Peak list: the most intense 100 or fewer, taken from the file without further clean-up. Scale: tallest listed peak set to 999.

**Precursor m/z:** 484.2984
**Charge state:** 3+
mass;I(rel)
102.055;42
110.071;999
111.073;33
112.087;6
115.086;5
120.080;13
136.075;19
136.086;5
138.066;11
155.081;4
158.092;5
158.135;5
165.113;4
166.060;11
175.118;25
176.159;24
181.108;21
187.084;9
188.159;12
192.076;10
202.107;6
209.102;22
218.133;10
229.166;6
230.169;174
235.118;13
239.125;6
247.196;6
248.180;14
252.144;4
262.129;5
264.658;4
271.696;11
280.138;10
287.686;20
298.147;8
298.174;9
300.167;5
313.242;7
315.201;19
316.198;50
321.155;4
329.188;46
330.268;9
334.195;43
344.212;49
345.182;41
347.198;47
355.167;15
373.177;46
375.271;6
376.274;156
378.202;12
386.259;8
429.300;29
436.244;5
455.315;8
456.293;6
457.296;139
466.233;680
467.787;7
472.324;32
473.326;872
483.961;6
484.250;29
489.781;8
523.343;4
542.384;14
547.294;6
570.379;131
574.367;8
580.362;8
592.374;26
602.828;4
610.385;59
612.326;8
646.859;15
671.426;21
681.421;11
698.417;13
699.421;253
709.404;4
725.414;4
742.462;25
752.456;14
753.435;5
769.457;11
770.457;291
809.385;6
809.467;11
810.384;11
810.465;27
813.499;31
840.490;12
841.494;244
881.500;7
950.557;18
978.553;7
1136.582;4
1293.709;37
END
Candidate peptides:
1) [TMT6plex]-NLIEAAHPK[TMT6plex]	99%
Modified residues: a TMT 6/10/11-plex tag on the N-terminus and a TMT 6/10/11-plex tag on K9; Molecular formula: C60[13C]8H113N15[15N]2O17; Calculated monoisotopic mass: 1449.8709 Da; Mass error: +1.7 ppm; Matched intensity: 70%; Bond coverage: 8 of 8; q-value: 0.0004; Organism: Nematostella vectensis; Precursor neutral mass: 1449.873 Da
Fragment annotation: 102.055 = imm(E), 110.071 = imm(H), 111.073 = imm(H) 13C, 181.108 = int(AH-CO), 209.102 = int(AH), 230.169 = whole tag, 235.118 = int(HP), 280.138 = int(AAH), 344.212 = b1, 376.274 = y1, 429.300 = a2, 455.315 = y2-H2O, 457.296 = b2, 473.326 = y2, 489.781 = b7^2, 542.384 = a3, 570.379 = b3, 592.374 = y3-H2O, 610.385 = y3, 671.426 = a4, 681.421 = y4, 699.421 = b4, 742.462 = a5, 752.456 = y5, 753.435 = b5-NH3, 770.457 = b5, 813.499 = a6, 841.494 = b6, 881.500 = y6, 950.557 = a7, 978.553 = b7

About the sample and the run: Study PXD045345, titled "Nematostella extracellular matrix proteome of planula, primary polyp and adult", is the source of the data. Species sampled: Nematostella vectensis. Sample conditions: material: decellularized mesoglea (extracellular matrix). Proteolysis was carried out with trypsin. Acquisition instrument: Q Exactive.